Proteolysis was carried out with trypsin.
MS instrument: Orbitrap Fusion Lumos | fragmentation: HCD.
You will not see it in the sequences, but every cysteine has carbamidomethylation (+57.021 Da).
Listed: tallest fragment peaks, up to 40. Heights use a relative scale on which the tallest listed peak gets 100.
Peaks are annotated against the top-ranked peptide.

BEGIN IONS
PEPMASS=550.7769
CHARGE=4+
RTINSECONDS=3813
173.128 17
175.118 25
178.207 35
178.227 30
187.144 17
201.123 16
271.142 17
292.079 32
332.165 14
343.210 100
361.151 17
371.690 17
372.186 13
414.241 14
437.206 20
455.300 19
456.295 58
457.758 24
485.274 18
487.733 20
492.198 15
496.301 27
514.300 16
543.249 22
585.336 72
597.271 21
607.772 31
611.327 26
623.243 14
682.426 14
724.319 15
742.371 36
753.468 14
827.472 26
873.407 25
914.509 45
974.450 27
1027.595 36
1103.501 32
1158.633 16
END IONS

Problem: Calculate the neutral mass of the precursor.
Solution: From (m/z − 1.00728) × 4 we get 2199.078 Da.

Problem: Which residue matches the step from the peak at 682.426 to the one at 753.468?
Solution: The step is 71.042; alanine (A) has residue mass 71.037 and matches it.

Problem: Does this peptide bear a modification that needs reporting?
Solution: Yes, this peptide has a diglycine remnant of ubiquitin on K2.

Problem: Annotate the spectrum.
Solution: 175.118 [y1], 371.690 [y6 2+], 437.206 [y7 2+], 455.300 [b3], 485.274 [b8 2+], 487.733 [y8 2+], 496.301 [y4], 543.249 [y9-H2O 2+], 607.772 [y10-NH3 2+], 611.327 [y5], 682.426 [b5], 724.319 [y12 2+], 742.371 [y6], 753.468 [b6], 873.407 [y7], 974.450 [y8], 1103.501 [y9]

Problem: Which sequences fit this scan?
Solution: IK(gg)VLNADTQETMMDHALR
Probability correct: 99%

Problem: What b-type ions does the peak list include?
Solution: b3, b5, b6 and b8.